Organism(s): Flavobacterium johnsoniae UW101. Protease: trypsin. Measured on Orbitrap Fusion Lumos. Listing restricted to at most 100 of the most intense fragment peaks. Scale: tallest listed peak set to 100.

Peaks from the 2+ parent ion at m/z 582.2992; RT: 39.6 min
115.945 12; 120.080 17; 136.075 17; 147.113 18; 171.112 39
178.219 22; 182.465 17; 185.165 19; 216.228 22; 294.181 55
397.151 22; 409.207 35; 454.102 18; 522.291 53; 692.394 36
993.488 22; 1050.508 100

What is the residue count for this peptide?
Residues: 11.

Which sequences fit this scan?
IGDDAAVLDFK
Chance of being right: 0.99

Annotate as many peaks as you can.
120.080: F immonium, 147.113: y(1), 171.112: b(2), 294.181: y(2), 409.207: y(3), 522.291: y(4), 692.394: y(6), 993.488: y(9), 1050.508: y(10)

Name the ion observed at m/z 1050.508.
At m/z 1050.508: y(10), corresponding to the last 10 residues (GDDAAVLDFK), charge 1+.

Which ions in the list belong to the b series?
b2.

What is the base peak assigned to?
It is y(10) at m/z 1050.508: the last 10 residues (GDDAAVLDFK), charge 1+.